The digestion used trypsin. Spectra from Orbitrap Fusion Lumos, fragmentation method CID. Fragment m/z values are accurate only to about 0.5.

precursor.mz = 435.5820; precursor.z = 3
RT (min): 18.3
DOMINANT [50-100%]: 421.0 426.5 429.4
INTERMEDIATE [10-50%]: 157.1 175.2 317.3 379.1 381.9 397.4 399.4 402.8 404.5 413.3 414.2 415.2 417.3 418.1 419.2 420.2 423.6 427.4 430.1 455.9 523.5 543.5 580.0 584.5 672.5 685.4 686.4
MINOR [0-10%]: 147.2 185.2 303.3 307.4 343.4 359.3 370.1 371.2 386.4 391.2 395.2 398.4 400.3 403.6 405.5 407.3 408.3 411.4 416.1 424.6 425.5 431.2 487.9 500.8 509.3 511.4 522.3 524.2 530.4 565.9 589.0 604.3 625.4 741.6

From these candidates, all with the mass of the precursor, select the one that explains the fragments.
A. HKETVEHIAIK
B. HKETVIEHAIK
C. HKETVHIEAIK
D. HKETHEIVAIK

D
The counts of b and y ions that match are 9 for A, 9 for B, 9 for C and 13 for D.

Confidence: near certain
Peak labels: 147.2 (y1); 543.5 (y5); 672.5 (y6); 455.9 (y8^2); 584.5 (y10^2); 395.2 (b3); 317.3 (b5^2); 381.9 (b6^2); 487.9 (b8^2); 523.5 (b9^2); 580.0 (b10^2); 413.3 (y4-NH3)